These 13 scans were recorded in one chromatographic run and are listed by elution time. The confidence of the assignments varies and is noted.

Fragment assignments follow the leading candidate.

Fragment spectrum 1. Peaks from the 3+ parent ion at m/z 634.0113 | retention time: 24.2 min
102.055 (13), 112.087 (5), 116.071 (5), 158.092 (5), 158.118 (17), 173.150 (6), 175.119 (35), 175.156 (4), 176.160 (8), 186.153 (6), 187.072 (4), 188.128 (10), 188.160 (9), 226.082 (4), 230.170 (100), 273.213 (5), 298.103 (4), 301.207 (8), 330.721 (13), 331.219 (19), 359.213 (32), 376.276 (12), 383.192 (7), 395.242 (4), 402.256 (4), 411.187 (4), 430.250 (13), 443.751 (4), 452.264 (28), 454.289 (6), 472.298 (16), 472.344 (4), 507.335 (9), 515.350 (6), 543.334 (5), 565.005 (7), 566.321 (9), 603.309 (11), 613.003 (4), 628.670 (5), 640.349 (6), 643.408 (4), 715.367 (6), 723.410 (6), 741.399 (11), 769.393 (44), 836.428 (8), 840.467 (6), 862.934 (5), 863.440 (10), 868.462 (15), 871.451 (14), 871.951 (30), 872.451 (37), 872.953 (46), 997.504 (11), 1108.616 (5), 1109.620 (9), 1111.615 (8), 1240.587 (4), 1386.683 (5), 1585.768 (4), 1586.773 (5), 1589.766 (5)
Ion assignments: 175.119 [y1]; 330.721 [y3^2]; 395.242 [y4^2]; 452.264 [y5^2]; 566.321 [y7^2]; 359.213 [b1]; 472.298 [b2]; 640.349 [b4]; 769.393 [b5]; 868.462 [b6]; 997.504 [b7]; 1240.587 [b9]; 158.092 [y1-NH3]; 515.350 [y2-NH3]; 643.408 [y3-NH3]; 443.751 [y5-NH3^2]; 454.289 [b2-H2O]; 331.219 [a1]; 741.399 [a5]; 840.467 [a6]; 298.103 [internal E(-18.01)GE]; 411.187 [internal LE(-18.01)GE]; 102.055 [E immonium]; 112.087 [R-NH3 immonium]; 230.170 [whole tag]
Putative peptide: (+229.16)-ELE(-18.01)GEVENEQK(+229.16)R
ID confidence: 0.75
Other possibilities: (+229.16)-ELEGE(-18.01)VENEQK(+229.16)R (0.10)
Measured neutral mass: 1899.012 Da

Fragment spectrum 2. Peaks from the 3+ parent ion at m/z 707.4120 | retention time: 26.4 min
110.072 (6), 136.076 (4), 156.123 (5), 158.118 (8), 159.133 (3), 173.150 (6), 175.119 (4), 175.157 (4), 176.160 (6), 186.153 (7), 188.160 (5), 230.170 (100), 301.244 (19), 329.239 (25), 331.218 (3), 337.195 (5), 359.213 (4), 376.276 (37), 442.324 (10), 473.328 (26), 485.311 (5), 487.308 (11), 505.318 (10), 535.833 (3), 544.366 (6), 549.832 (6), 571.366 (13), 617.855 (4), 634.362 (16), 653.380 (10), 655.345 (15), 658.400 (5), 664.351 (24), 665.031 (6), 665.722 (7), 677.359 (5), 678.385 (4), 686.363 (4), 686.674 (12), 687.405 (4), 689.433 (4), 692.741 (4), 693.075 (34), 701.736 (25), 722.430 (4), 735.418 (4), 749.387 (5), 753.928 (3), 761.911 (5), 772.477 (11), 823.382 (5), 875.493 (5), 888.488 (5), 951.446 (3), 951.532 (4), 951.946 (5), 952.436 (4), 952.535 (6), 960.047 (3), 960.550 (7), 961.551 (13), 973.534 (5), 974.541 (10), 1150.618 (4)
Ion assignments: 376.276 [y1]; 505.318 [y2]; 634.362 [y3]; 749.387 [y4]; 329.239 [b1]; 442.324 [b2]; 571.366 [b3]; 658.400 [b4]; 487.308 [y2-H2O]; 735.418 [b9-NH3^2]; 301.244 [a1]; 701.736 [prec-NH3^3]; 230.170 [whole tag]
Putative peptide: (+229.16)-VIESRAQ(+0.98)K(+229.16)DEEK(+229.16)
ID confidence: 0.65
Other possibilities: (+229.16)-VIESRAQK(+229.16)DEEK(+229.16) with an M+1 precursor (0.25)
Measured neutral mass: 2119.214 Da

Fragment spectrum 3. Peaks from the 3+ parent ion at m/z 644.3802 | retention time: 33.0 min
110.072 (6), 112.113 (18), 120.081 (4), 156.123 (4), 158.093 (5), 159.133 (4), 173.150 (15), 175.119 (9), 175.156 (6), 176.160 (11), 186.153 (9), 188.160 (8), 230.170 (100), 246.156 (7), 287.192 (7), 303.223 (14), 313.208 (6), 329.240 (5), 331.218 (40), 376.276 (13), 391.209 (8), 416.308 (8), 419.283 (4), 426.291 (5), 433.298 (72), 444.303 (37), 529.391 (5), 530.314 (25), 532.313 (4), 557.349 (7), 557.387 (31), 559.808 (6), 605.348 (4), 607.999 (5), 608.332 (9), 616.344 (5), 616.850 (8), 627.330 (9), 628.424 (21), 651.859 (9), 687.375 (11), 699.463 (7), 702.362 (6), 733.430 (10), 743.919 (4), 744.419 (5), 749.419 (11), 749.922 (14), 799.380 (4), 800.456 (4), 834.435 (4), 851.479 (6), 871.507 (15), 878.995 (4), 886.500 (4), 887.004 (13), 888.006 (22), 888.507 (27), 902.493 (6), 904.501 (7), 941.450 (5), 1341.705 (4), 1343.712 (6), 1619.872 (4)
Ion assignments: 175.119 [y1]; 246.156 [y2]; 687.375 [y11^2]; 743.919 [y12^2]; 800.456 [y13^2]; 331.218 [b1]; 444.303 [b2]; 557.387 [b3]; 628.424 [b4]; 158.093 [y1-NH3]; 426.291 [b2-H2O]; 303.223 [a1]; 416.308 [a2]; 529.391 [a3]; 230.170 [whole tag]; 744.419 [y12^2 13C]
Putative peptide: (+229.16)-TLLARQIGK(+100.02)M(+15.99)LNAR with an M+1 precursor
ID confidence: 0.40
Other possibilities: none found
Measured neutral mass: 1930.119 Da (M+1 peak)

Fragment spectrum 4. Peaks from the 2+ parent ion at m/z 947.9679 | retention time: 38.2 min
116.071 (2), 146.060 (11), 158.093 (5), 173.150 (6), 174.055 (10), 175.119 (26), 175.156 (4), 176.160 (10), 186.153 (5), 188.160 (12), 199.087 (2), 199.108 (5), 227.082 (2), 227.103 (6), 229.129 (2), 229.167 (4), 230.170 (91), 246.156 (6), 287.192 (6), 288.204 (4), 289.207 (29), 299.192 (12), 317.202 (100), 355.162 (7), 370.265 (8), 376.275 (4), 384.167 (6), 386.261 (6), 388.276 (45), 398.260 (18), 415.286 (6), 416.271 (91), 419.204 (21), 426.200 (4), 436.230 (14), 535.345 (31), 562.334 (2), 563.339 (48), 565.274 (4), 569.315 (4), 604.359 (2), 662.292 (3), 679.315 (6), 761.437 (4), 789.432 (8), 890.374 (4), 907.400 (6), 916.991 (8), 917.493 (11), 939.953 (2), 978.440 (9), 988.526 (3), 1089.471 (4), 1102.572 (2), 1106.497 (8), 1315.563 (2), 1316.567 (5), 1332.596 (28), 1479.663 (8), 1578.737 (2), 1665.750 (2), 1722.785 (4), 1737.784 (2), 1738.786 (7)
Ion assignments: 175.119 [y1]; 246.156 [y2]; 436.230 [y3]; 565.274 [y4]; 679.315 [y5]; 907.400 [y7]; 978.440 [y8]; 1106.497 [y9]; 1332.596 [y11]; 1479.663 [y12]; 1578.737 [y13]; 317.202 [b1]; 416.271 [b2]; 563.339 [b3]; 789.432 [b5]; 917.493 [b6]; 988.526 [b7]; 1102.572 [b8]; 158.093 [y1-NH3]; 229.129 [y2-NH3]; 419.204 [y3-NH3]; 662.292 [y5-NH3]; 890.374 [y7-NH3]; 1089.471 [y9-NH3]; 1315.563 [y11-NH3]; 398.260 [b2-H2O]; 289.207 [a1]; 388.276 [a2]; 535.345 [a3]; 761.437 [a5]; 199.108 [internal PE-CO]; 227.103 [internal PE]; 355.162 [internal PEQ]; 426.200 [internal PEQA]; 230.170 [whole tag]
Putative peptide: (+229.16)-SVFPEQANNNEW(+3.99)AR
ID confidence: 0.90
Other possibilities: none found
Precursor mass error: +2.1 ppm | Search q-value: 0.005 | Measured neutral mass: 1893.921 Da

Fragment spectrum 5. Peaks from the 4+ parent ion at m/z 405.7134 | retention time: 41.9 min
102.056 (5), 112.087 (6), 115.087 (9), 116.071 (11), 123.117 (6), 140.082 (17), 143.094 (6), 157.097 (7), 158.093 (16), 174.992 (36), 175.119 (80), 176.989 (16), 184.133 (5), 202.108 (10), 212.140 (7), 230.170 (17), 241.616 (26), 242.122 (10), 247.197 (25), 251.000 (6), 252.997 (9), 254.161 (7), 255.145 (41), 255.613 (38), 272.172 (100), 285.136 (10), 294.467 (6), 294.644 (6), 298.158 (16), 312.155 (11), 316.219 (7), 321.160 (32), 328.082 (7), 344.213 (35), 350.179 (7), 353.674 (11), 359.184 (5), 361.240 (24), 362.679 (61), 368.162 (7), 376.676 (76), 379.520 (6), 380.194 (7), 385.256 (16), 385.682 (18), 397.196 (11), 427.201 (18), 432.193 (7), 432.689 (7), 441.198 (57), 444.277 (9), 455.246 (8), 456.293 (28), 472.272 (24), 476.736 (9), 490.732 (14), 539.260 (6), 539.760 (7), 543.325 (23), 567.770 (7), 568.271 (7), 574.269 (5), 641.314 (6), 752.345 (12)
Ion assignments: 175.119 [y1]; 272.172 [y2]; 385.256 [y3]; 456.293 [y4]; 543.325 [y5]; 344.213 [b1]; 472.272 [b2]; 752.345 [b4]; 158.093 [y1-NH3]; 254.161 [y2-H2O]; 255.145 [y2-NH3]; 455.246 [b2-NH3]; 316.219 [a1]; 444.277 [a2]; 102.056 [E immonium]; 112.087 [R-NH3 immonium]; 230.170 [whole tag]
Putative peptide: (+229.16)-NQLEEVPSALPR, carrying a calcium ion in place of two protons (+37.947 Da) at an undetermined site
ID confidence: 0.90
Other possibilities: none found
Measured neutral mass: 1618.824 Da

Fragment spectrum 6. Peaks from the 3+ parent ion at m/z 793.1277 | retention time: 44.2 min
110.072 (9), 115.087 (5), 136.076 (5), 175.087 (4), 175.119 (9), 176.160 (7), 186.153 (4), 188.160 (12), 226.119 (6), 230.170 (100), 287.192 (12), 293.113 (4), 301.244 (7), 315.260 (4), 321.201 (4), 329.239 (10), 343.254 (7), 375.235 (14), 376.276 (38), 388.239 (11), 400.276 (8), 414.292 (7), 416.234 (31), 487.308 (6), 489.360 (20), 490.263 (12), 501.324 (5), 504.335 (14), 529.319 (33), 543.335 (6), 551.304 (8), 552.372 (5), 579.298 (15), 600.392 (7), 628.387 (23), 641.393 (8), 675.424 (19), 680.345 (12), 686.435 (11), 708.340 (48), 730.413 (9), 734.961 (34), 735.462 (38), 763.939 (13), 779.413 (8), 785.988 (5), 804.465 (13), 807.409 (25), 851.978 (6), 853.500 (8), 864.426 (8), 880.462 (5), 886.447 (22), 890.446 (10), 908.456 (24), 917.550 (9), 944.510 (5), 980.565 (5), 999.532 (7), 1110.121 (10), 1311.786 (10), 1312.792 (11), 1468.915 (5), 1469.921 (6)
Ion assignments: 376.276 [y1]; 489.360 [y2]; 675.424 [y4]; 804.465 [y5]; 917.550 [y6]; 686.435 [y8^2]; 1468.915 [y9]; 734.961 [y9^2]; 287.192 [b1]; 416.234 [b2]; 579.298 [b3]; 708.340 [b4]; 807.409 [b5]; 908.456 [b6]; 730.413 [b9^2]; 944.510 [b13^2]; 600.392 [y3-H2O]; 890.446 [b6-H2O]; 388.239 [a2]; 551.304 [a3]; 680.345 [a4]; 779.413 [a5]; 880.462 [a6]; 293.113 [internal EY]; 552.372 [internal PPK(+229.16)]; 136.076 [Y immonium]; 230.170 [whole tag]; 735.462 [y9^2 13C]; 1469.921 [y9 13C]
Putative peptide: (+229.16)-GEYEVTPPK(+229.16)LEGELK(+229.16) with an M+1 precursor
ID confidence: 0.99
Other possibilities: none found
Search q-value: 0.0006 | Measured neutral mass: 2376.361 Da (M+1 peak)

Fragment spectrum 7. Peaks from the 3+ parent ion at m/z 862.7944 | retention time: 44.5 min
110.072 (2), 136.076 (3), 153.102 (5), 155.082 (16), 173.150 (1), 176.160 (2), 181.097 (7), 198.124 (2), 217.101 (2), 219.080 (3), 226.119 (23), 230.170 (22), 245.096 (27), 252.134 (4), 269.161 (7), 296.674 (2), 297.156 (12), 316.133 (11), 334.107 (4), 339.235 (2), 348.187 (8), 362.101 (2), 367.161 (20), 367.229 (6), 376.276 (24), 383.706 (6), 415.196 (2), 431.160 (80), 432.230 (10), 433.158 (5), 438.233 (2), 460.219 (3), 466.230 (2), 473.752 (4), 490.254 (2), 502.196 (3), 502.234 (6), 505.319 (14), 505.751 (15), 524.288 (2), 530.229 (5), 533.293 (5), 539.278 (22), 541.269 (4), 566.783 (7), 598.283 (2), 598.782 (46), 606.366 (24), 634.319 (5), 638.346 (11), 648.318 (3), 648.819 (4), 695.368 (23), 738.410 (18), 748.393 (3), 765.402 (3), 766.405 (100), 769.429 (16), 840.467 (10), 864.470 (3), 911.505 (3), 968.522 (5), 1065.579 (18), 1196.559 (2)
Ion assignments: 376.276 [y1]; 505.319 [y2]; 606.366 [y3]; 769.429 [y4]; 840.467 [y5]; 911.505 [y6]; 968.522 [y7]; 1065.579 [y8]; 533.293 [y8^2]; 367.229 [b1]; 539.278 [b3]; 638.346 [b4]; 695.368 [b5]; 348.187 [b5^2]; 766.405 [b6]; 383.706 [b6^2]; 432.230 [b7^2]; 505.751 [b8^2]; 541.269 [b9^2]; 1196.559 [b10]; 598.782 [b10^2]; 648.318 [b11^2]; 524.288 [y8-H2O^2]; 748.393 [b6-H2O]; 339.235 [a1]; 738.410 [a6]; 155.082 [internal PG]; 217.101 [internal PM(+15.99)-CO]; 219.080 [internal M(+15.99)A]; 226.119 [internal GAP]; 245.096 [internal PM(+15.99)]; 297.156 [internal PGAA]; 316.133 [internal APM(+15.99)]; 334.107 [internal M(+15.99)AD]; 431.160 [internal PM(+15.99)AD]; 460.219 [internal PGAAY]; 530.229 [internal PM(+15.99)ADV]; 110.072 [H immonium]; 136.076 [Y immonium]; 230.170 [whole tag]; 648.819 [b11^2 13C]
Putative peptide: (+229.16)-HGDVGAPM(+15.99)ADVILPGAAYTEK(+229.16)
ID confidence: 0.98
Other possibilities: none found
Precursor mass error: +1.9 ppm | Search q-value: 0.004 | Measured neutral mass: 2585.361 Da | Specificity: one end was not made by the enzyme

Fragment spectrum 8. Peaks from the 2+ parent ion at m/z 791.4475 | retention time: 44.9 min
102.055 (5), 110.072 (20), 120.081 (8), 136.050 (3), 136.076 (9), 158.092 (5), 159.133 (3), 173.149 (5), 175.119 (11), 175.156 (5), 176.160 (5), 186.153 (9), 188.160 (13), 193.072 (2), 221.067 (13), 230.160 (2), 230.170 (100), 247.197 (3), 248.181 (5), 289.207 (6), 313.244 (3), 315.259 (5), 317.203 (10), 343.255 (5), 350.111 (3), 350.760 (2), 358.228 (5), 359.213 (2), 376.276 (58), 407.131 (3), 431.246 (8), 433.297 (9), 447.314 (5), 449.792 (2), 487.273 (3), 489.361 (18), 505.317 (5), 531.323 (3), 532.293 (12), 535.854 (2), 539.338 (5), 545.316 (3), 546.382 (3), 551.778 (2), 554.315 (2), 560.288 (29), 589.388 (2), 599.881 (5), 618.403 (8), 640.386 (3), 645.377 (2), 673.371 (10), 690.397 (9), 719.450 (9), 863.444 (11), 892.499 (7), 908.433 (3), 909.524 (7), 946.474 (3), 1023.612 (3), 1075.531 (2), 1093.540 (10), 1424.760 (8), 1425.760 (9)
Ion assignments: 376.276 [y1]; 489.361 [y2]; 618.403 [y3]; 719.450 [y4]; 909.524 [y5]; 317.203 [b1]; 431.246 [b2]; 560.288 [b3]; 673.371 [b4]; 863.444 [b5]; 1093.540 [b7]; 892.499 [y5-NH3]; 1075.531 [b7-H2O]; 289.207 [a1]; 532.293 [a3]; 645.377 [a4]; 102.055 [E immonium]; 230.170 [whole tag]
Putative peptide: (+229.16)-SNELW(+3.99)TEIK(+229.16)
ID confidence: 0.90
Other possibilities: none found
Precursor mass error: -0.7 ppm | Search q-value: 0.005 | Measured neutral mass: 1580.880 Da

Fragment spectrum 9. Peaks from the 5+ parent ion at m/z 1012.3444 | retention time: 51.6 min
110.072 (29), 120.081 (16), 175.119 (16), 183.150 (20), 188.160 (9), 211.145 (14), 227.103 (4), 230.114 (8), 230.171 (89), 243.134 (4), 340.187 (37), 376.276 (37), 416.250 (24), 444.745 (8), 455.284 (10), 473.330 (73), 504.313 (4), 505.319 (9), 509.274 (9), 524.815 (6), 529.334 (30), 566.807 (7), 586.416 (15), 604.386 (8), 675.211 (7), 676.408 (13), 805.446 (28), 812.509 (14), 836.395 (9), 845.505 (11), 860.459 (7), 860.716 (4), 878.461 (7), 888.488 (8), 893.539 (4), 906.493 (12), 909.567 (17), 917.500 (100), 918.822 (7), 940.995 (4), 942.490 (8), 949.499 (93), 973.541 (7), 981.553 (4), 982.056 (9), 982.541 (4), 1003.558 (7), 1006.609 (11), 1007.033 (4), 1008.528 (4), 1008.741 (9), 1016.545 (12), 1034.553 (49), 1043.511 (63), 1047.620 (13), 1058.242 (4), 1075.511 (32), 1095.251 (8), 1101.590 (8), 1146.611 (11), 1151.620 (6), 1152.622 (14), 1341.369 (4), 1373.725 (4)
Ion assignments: 376.276 [y1]; 473.330 [y2]; 586.416 [y3]; 812.509 [y5]; 909.567 [y6]; 455.284 [y6^2]; 1006.609 [y7]; 1151.620 [y18^2]; 1058.242 [y23^3]; 1146.611 [y25^3]; 416.250 [b1]; 529.334 [b2]; 676.408 [b3]; 805.446 [b4]; 906.493 [b5]; 1034.553 [b6]; 1373.725 [b9]; 888.488 [b5-H2O]; 1016.545 [b6-H2O]; 340.187 [internal PLE]; 110.072 [H immonium]; 120.081 [F immonium]; 230.171 [whole tag]
Putative peptide: (+229.16)-WLFETQPLEMIHQQEQQK(+229.16)PEEEEGK(+229.16)GPGGPPPELPK(+229.16) with an M+3 precursor
ID confidence: 0.85
Other possibilities: none found
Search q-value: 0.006 | Measured neutral mass: 5056.686 Da (M+3 peak)

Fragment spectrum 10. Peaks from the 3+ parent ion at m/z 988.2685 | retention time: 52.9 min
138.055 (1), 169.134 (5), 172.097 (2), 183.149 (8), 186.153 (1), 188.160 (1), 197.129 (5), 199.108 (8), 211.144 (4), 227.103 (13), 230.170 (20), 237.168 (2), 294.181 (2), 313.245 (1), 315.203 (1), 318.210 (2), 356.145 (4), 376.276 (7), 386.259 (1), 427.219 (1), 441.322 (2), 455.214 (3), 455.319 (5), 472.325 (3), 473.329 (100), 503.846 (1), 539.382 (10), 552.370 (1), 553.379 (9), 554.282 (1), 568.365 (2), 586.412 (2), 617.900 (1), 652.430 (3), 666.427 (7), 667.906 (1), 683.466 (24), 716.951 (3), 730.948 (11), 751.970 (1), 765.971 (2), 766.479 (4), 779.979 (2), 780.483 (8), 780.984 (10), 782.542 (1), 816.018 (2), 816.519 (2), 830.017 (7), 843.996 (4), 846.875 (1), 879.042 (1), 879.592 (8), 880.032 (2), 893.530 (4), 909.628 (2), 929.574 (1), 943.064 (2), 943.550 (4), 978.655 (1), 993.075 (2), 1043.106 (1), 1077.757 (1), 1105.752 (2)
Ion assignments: 376.276 [y1]; 473.329 [y2]; 237.168 [y2^2]; 586.412 [y3]; 683.466 [y4]; 782.542 [y5]; 879.592 [y6]; 978.655 [y7]; 766.479 [y12^2]; 667.906 [b7^2]; 765.971 [b9^2]; 943.550 [b12^2]; 993.075 [b13^2]; 455.319 [y2-H2O]; 169.134 [internal PV-CO]; 183.149 [internal PI-CO]; 197.129 [internal PV]; 199.108 [internal PE-CO]; 211.144 [internal PI]; 227.103 [internal PE]; 294.181 [internal PVP]; 356.145 [internal PEE]; 455.214 [internal VPEE]; 554.282 [internal PEEVV]; 780.483 [internal PPK(+100.02)K(+229.16)]; 230.170 [whole tag]
Putative peptide: (+229.16)-VPEPPK(+100.02)K(+229.16)PVPEEVVPVPIPK(+229.16)
ID confidence: 0.30
Other possibilities: none found
Measured neutral mass: 2961.784 Da

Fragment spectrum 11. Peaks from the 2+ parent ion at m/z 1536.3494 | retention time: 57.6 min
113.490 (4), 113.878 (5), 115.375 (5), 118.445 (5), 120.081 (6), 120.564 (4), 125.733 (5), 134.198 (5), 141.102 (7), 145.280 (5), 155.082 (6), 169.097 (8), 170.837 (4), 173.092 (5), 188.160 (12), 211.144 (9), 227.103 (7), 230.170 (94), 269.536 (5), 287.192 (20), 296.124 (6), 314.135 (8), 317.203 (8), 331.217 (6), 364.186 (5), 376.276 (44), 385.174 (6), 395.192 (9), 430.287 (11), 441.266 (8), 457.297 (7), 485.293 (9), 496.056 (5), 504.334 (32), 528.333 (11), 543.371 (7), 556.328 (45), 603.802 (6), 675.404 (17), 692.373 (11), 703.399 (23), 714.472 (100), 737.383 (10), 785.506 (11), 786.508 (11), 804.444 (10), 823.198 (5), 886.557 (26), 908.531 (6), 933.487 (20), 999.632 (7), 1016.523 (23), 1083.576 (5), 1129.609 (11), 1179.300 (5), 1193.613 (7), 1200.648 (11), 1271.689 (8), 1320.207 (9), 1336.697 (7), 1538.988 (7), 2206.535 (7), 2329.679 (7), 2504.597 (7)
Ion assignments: 376.276 [y1]; 504.334 [y2]; 714.472 [y4]; 785.506 [y5]; 886.557 [y6]; 999.632 [y7]; 287.192 [b1]; 485.293 [b3]; 556.328 [b4]; 703.399 [b5]; 804.444 [b6]; 933.487 [b7]; 1193.613 [b9]; 1016.523 [b8-CH4SO]; 1129.609 [b9-CH4SO]; 1200.648 [b10-CH4SO]; 1271.689 [b11-CH4SO]; 457.297 [a3]; 528.333 [a4]; 675.404 [a5]; 141.102 [internal AP-CO]; 155.082 [internal TA-H2O]; 169.097 [internal AP]; 173.092 [internal TA]; 211.144 [internal PI]; 227.103 [internal PE]; 296.124 [internal PES-H2O]; 314.135 [internal PES]; 385.174 [internal APES]; 395.192 [internal PAPE]; 120.081 [F immonium]; 230.170 [whole tag]; 786.508 [y5 13C]
Putative peptide: (+229.16)-GPTAFTEM(+15.99)LAAPAPESALAITAPIQK(+229.16) with an M+1 precursor
ID confidence: 0.98
Other possibilities: none found
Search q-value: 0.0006 | Measured neutral mass: 3070.684 Da (M+1 peak)

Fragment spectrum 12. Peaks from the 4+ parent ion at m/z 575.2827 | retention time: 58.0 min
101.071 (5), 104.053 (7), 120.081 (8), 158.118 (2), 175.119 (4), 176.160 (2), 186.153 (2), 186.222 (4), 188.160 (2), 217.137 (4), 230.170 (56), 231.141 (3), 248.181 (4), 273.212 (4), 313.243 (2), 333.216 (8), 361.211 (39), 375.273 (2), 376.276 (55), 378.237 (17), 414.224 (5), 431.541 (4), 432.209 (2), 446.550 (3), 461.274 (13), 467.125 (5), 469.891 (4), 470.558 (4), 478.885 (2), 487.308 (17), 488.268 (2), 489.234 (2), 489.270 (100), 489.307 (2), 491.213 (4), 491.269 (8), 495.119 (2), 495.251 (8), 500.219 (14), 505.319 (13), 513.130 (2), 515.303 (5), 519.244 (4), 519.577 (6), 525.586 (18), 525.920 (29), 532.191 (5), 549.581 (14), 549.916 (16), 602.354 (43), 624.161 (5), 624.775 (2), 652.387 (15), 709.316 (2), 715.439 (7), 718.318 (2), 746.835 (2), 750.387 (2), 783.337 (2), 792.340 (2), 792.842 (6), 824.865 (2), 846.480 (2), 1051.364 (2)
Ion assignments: 376.276 [y1]; 505.319 [y2]; 652.387 [y3]; 792.340 [y10^2]; 361.211 [b1]; 489.270 [b2]; 602.354 [b3]; 715.439 [b4]; 846.480 [b5]; 487.308 [y2-H2O]; 500.219 [y6-NH3^2]; 783.337 [y10-H2O^2]; 333.216 [a1]; 461.274 [a2]; 101.071 [Q immonium]; 104.053 [M immonium]; 120.081 [F immonium]; 230.170 [whole tag]
Putative peptide: (+229.16)-MQLIMLC(+57.02)YNPDFEK(+229.16), carrying a calcium ion in place of two protons (+37.947 Da) at an undetermined site
ID confidence: 0.90
Other possibilities: none found
Measured neutral mass: 2297.102 Da

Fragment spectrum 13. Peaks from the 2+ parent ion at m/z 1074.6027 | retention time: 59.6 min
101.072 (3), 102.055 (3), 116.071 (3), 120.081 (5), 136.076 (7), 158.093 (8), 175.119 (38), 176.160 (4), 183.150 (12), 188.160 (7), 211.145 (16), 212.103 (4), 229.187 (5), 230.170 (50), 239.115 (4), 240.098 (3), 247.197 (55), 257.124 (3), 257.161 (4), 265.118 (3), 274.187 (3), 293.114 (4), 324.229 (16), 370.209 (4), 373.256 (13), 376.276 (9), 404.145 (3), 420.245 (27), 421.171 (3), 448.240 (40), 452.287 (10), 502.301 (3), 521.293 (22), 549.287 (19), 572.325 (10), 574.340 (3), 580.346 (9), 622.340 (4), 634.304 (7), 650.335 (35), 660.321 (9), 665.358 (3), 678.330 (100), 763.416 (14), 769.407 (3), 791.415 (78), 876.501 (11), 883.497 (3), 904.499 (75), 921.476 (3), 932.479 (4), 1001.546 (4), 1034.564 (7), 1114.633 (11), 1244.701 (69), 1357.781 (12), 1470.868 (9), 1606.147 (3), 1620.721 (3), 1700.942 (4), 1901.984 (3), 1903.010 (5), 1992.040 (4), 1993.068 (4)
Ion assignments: 175.119 [y1]; 274.187 [y2]; 373.256 [y3]; 502.301 [y4]; 665.358 [y5]; 921.476 [y7]; 1034.564 [y8]; 1244.701 [y10]; 1357.781 [y11]; 1470.868 [y12]; 448.240 [b1]; 549.287 [b2]; 678.330 [b3]; 791.415 [b4]; 904.499 [b5]; 1001.546 [b6]; 1114.633 [b7]; 158.093 [y1-NH3]; 257.161 [y2-NH3]; 660.321 [b3-H2O]; 420.245 [a1]; 521.293 [a2]; 650.335 [a3]; 763.416 [a4]; 876.501 [a5]; 183.150 [internal LP-CO]; 211.145 [internal LP]; 257.124 [internal QQ]; 265.118 [internal YE-CO]; 293.114 [internal YE]; 324.229 [internal LLP]; 370.209 [internal IQQ]; 421.171 [internal QYE]; 452.287 [internal PLIQ]; 580.346 [internal PLIQQ]; 101.072 [Q immonium]; 102.055 [E immonium]; 136.076 [Y immonium]; 230.170 [whole tag]
Putative peptide: (+229.16)-W(+31.99)TELLPLIQQYEVVR
ID confidence: 0.90
Other possibilities: none found
Precursor mass error: +3.7 ppm | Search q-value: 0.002 | Measured neutral mass: 2147.191 Da

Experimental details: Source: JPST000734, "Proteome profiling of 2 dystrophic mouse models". Organism(s): Mus musculus. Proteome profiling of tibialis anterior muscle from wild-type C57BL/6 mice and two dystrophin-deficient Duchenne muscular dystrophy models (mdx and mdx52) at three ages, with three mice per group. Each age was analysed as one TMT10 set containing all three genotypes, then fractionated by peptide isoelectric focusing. enzyme=trypsin. Recorded with HCD fragmentation (instrument: Q Exactive).